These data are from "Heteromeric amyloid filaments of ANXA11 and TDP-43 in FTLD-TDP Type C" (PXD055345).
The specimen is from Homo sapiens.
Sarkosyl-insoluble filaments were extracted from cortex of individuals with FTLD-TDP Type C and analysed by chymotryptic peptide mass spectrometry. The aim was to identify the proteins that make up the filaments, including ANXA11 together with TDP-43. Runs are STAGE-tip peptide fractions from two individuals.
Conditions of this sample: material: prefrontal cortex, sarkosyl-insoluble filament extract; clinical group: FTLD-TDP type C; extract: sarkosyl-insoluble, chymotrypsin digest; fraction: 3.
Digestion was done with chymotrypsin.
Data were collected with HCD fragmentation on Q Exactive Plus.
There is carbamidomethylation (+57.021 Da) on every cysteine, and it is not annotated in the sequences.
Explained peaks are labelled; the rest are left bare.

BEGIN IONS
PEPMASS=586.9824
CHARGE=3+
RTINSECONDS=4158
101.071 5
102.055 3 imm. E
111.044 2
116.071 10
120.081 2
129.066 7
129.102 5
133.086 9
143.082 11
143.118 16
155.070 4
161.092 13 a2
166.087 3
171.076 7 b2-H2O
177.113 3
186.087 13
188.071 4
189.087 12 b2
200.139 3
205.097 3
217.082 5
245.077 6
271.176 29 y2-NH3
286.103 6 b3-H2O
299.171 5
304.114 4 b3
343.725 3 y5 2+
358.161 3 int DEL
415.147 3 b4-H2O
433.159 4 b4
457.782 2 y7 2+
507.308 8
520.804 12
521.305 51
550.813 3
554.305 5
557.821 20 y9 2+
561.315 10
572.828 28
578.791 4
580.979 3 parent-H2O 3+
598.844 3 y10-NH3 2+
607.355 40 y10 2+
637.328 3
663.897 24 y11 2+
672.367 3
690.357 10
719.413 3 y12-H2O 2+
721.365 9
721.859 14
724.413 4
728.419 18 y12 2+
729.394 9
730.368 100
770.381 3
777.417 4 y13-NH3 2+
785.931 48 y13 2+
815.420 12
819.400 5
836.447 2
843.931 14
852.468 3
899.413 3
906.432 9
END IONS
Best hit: STDELVAEVEKRNRL (99%)
Modifications: none
Elemental formula: C73H127N23O27
Theoretical neutral mass: 1757.9272 Da
Mass error: -1.0 ppm
Intensity explained: 36%
Backbone bonds with an ion: 7 of 14
Observed mass: 1757.925 Da